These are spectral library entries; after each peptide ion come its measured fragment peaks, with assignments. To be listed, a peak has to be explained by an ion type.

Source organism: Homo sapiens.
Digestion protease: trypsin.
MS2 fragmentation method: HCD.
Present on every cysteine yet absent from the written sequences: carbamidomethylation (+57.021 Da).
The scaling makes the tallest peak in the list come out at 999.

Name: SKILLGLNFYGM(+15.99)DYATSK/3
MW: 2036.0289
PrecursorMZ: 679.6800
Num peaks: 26
120.0813 719 immonium F
129.1026 999 y1-H2O
130.0867 180 y1-NH3
136.0760 790 immonium Y
143.1180 279 internal LG-CO
147.1127 247 y1
159.0920 91 y3-H2O++
171.1130 90 internal LG
216.1348 98 b2
227.1757 42 internal IL
234.1459 97 y2
242.1858 39 internal KI
285.1577 34 internal GLN
311.2074 74 b3-H2O
329.2167 47 b3
335.1938 142 y3
397.2830 39 internal ILLG
406.2290 79 y4
442.3049 51 b4
555.3907 98 b5
569.2921 88 y5
684.3182 119 y6
824.3740 202 y8-CH4SO
839.5394 48 b8
888.3766 214 y8
1051.4320 34 y9
P(correct): 90%

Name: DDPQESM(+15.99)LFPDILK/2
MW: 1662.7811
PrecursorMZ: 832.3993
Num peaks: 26
129.1025 42 y1-H2O
130.0867 37 y1-NH3
147.1131 103 y1
198.1253 24 internal PQ-CO
203.0680 17 a2
213.0881 63 internal DP
226.1193 278 internal PQ
242.1858 18 y2-H2O
260.1979 140 y2
310.1004 21 b3-H2O
326.1721 95 internal PDI
345.1411 18 internal QES
355.1616 247 internal PQE
373.2820 137 y3
439.2564 25 internal PDIL
442.1958 24 internal PQES
456.1741 68 b4
488.3093 32 y4
585.3630 999 y5
717.3737 225 y12++
732.4277 293 y6
845.5146 128 y7
932.3674 78 b8
992.5461 72 y8
1144.6201 39 y10-CH4SO
1208.6187 146 y10
P(correct): 99%

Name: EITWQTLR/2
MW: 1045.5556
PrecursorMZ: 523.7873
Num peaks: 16
112.0878 32 immonium R-NH3
159.0924 586 immonium W
175.1196 526 y1
215.1398 886 a2
225.1242 86 b2-H2O
260.1401 253 internal TW-CO
270.1240 108 internal TW-H2O
288.1347 125 internal TW
288.2045 121 y2
326.1733 132 b3-H2O
389.2528 620 y3
499.2983 136 y4-H2O
500.2894 287 y4-NH3
517.3104 999 y4
703.3955 438 y5
804.4399 575 y6
P(correct): 99%